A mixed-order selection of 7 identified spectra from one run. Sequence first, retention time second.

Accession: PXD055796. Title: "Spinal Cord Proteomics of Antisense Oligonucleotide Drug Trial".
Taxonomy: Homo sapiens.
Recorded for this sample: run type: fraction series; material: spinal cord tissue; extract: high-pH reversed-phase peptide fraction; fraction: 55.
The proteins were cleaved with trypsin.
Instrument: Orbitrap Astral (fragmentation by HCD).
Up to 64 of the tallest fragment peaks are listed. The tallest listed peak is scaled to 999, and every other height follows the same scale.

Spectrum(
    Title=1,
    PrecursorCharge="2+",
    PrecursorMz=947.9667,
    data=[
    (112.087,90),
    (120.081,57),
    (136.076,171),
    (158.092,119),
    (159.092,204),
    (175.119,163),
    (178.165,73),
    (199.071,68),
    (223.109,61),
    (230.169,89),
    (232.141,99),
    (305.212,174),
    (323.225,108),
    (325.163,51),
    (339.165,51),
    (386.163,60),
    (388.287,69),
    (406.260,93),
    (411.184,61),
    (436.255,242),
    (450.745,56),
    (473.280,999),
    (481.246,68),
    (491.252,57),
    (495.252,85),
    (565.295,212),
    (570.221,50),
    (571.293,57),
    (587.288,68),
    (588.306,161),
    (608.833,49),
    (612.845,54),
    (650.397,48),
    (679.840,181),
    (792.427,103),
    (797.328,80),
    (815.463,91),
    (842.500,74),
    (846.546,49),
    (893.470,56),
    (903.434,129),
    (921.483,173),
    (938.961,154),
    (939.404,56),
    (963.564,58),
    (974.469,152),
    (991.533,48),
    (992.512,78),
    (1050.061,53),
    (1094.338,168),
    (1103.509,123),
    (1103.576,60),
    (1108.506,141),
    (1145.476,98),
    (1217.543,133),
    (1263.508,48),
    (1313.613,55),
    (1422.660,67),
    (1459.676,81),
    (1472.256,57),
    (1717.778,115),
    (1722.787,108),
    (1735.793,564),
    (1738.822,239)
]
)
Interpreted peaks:
* 175.119 = y1
* 232.141 = y2
* 473.280 = y4
* 588.306 = y5
* 903.434 = y7
* 974.469 = y8
* 1103.509 = y9
* 1217.543 = y10
* 1459.676 = y12
* 436.255 = b1
* 565.295 = b2
* 792.427 = b4
* 921.483 = b5
* 992.512 = b6
* 1422.660 = b9
* 158.092 = y1-17
* 571.293 = y5-17
* 1313.613 = y11-17
* 650.397 = a3
* 893.470 = a5
* 938.961 = parent-18^2
* 112.087 = Imm-R-17
* 159.092 = Imm-W
* 305.212 = tag ion
Likeliest peptide: (tmtpro)-MELNEAWEDLQGR
Confidence: 99%
Retention time: 10.4 min

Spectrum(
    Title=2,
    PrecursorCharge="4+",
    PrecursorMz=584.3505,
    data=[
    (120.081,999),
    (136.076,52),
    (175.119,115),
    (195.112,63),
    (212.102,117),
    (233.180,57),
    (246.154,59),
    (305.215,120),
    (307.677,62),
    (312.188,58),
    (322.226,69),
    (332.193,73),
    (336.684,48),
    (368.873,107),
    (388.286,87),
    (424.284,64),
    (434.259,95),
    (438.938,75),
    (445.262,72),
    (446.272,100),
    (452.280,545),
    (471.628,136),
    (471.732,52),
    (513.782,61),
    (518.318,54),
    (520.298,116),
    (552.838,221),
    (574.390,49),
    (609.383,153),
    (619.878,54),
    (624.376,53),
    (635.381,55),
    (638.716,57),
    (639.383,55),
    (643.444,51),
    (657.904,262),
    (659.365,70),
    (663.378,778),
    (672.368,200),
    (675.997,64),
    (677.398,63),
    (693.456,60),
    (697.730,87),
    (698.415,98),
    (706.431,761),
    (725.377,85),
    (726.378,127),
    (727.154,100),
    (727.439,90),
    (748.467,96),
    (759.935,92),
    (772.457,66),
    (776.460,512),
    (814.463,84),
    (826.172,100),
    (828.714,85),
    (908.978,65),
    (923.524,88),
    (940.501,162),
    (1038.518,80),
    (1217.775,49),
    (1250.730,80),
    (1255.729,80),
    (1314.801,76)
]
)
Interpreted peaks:
* 175.119 = y1
* 246.154 = y2
* 446.272 = y4
* 672.368 = y6
* 336.684 = y6^2
* 552.838 = y7^2
* 609.383 = y8^2
* 1314.801 = y9
* 657.904 = y9^2
* 438.938 = y9^3
* 706.431 = y10^2
* 452.280 = b1
* 663.378 = b3
* 776.460 = b4
* 923.524 = b5
* 424.284 = a1
* 635.381 = a3
* 748.467 = a4
* 195.112 = int PP
* 212.102 = int PN
* 643.444 = int PLK(tmtpro)
* 120.081 = Imm-F
* 305.215 = tag ion
Likeliest peptide: (tmtpro)-FPNLFPPLK(tmtpro)PETVAR
Confidence: 99%
Retention time: 12.9 min

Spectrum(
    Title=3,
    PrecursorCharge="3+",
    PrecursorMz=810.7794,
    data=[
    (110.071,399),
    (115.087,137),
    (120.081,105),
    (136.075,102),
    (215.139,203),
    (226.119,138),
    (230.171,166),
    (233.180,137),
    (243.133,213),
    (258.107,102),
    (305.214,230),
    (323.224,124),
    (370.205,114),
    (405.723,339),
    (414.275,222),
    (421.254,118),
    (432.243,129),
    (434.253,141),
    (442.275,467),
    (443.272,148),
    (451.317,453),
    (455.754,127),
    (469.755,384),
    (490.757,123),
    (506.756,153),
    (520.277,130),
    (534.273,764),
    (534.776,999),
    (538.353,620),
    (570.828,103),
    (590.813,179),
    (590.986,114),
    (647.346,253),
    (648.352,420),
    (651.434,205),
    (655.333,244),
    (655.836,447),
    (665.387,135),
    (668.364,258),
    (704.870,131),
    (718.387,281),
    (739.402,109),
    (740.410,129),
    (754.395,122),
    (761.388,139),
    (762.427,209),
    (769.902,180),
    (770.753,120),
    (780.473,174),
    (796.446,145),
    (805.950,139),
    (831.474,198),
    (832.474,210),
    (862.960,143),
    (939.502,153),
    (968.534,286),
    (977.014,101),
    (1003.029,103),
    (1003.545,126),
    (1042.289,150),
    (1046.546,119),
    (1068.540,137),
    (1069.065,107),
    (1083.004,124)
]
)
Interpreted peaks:
* 451.317 = y1
* 538.353 = y2
* 651.434 = y3
* 780.473 = y4
* 442.275 = b1
* 668.364 = b3
* 739.402 = b4
* 370.205 = b4^2
* 405.723 = b5^2
* 469.755 = b6^2
* 534.273 = b7^2
* 590.813 = b8^2
* 655.333 = b9^2
* 704.870 = b10^2
* 414.275 = a1
* 110.071 = Imm-H
* 305.214 = tag ion
* 534.776 = b7^2 isotope
Likeliest peptide: (tmtpro)-HPEAAQEIEVELELSK(tmtpro)
Confidence: 99%
Retention time: 9.0 min

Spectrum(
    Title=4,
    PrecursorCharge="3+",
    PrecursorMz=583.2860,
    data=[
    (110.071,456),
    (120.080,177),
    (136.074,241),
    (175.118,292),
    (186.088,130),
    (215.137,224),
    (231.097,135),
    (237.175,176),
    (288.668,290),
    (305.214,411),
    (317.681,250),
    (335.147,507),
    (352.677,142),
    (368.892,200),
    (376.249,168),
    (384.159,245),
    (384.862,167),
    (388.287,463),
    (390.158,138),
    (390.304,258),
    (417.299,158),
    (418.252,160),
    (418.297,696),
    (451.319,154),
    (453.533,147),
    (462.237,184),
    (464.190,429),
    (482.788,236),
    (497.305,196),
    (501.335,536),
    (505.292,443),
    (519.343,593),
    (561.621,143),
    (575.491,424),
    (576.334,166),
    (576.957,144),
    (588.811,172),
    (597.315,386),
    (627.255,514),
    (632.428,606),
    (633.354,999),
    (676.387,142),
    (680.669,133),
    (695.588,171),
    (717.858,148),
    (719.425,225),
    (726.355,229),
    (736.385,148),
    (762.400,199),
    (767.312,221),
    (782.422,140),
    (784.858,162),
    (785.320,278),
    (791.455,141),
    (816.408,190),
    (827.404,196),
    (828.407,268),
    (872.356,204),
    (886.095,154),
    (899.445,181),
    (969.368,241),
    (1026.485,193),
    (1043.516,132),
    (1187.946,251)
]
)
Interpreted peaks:
* 175.118 = y1
* 335.147 = y2
* 464.190 = y3
* 627.255 = y4
* 785.320 = y6
* 872.356 = y7
* 418.297 = b1
* 519.343 = b2
* 632.428 = b3
* 767.312 = y6-18
* 384.159 = y6-18^2
* 969.368 = y8-18
* 501.335 = b2-18
* 390.304 = a1
* 136.074 = Imm-Y
* 305.214 = tag ion
Likeliest peptide: (tmtpro)-LTLEDSGTYEC(cam)R
Confidence: 99%
Retention time: 5.1 min

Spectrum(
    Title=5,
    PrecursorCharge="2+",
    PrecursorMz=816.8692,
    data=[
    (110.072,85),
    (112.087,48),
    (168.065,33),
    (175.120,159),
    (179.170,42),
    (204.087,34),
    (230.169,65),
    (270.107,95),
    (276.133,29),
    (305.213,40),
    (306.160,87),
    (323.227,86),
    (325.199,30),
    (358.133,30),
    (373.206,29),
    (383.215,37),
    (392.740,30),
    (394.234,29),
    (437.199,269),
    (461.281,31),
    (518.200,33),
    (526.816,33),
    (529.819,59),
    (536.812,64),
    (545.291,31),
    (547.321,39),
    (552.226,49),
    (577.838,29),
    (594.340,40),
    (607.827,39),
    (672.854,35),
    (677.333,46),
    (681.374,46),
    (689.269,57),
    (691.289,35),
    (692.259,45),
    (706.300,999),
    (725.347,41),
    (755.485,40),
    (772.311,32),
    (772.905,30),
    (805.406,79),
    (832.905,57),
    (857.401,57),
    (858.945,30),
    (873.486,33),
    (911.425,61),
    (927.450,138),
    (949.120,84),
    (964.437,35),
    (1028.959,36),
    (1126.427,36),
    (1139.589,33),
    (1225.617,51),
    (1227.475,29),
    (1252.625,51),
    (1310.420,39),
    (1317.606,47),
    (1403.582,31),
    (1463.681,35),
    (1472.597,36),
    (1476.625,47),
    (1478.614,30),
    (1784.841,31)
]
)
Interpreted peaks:
* 175.120 = y1
* 306.160 = y2
* 437.199 = y3
* 552.226 = y4
* 706.300 = y6
* 1126.427 = y10
* 1227.475 = y11
* 594.340 = b3
* 681.374 = b4
* 927.450 = b6
* 689.269 = y6-17
* 270.107 = int DPG
* 112.087 = Imm-R-17
* 305.213 = tag ion
Likeliest peptide: (tmtpro)-TTSSMDPGDMMR
Confidence: 99%
Retention time: 4.4 min

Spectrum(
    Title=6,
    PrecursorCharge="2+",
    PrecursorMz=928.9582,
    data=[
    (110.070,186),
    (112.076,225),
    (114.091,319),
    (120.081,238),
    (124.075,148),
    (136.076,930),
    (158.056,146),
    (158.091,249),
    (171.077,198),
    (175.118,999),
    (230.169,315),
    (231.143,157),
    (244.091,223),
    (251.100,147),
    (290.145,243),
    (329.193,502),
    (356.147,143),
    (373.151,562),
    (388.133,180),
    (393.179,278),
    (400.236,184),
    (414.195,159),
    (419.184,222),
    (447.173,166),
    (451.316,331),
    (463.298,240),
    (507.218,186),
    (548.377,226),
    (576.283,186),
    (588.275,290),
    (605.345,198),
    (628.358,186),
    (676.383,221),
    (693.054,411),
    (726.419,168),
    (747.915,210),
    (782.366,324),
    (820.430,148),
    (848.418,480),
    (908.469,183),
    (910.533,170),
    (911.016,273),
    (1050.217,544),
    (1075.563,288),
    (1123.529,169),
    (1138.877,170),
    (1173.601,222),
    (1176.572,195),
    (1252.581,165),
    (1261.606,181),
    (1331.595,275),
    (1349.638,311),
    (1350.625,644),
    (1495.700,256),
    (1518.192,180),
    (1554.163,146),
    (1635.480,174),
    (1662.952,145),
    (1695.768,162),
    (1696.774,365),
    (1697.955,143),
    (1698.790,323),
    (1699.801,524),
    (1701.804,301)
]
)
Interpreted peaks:
* 175.118 = y1
* 290.145 = y2
* 419.184 = y3
* 782.366 = y6
* 1123.529 = y9
* 1252.581 = y10
* 605.345 = b2
* 848.418 = b4
* 1075.563 = b6
* 158.091 = y1-17
* 463.298 = a1
* 820.430 = a4
* 136.076 = Imm-Y
Likeliest peptide: (tmtpro)-WNENVQYLSEDR
Confidence: 99%
Retention time: 6.5 min

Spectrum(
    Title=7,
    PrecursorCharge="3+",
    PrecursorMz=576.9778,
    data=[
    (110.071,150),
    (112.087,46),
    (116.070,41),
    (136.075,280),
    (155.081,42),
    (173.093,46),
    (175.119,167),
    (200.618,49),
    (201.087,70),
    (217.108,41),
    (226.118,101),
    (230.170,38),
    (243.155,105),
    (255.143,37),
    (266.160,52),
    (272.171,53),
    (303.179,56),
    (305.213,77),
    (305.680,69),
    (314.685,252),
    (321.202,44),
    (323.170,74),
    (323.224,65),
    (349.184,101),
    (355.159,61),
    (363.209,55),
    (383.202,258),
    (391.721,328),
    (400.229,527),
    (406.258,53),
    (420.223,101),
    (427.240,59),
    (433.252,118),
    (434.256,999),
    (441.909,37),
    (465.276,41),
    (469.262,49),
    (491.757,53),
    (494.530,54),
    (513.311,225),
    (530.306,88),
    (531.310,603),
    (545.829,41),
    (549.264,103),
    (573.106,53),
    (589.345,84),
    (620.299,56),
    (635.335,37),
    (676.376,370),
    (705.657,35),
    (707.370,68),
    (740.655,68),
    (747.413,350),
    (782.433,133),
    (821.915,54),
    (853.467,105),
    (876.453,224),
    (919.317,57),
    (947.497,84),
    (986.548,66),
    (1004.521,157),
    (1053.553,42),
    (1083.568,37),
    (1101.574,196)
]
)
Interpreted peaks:
* 175.119 = y1
* 303.179 = y2
* 400.229 = y3
* 200.618 = y3^2
* 513.311 = y4
* 676.376 = y5
* 747.413 = y6
* 876.453 = y7
* 947.497 = y8
* 1004.521 = y9
* 1101.574 = y10
* 434.256 = b1
* 531.310 = b2
* 782.433 = b5
* 853.467 = b6
* 1053.553 = b8
* 383.202 = y3-17
* 1083.568 = y10-18
* 406.258 = a1
* 155.081 = int PG
* 173.093 = int AE-28
* 201.087 = int AE
* 226.118 = int PQ
* 323.170 = int PPGA
* 349.184 = int PPPG
* 355.159 = int PGAE
* 420.223 = int PPPGA
* 549.264 = int PPPGAE
* 112.087 = Imm-R-17
* 136.075 = Imm-Y
* 305.213 = tag ion
Likeliest peptide: (tmtpro)-EPPPGAEAYIPQR
Confidence: 99%
Retention time: 4.7 min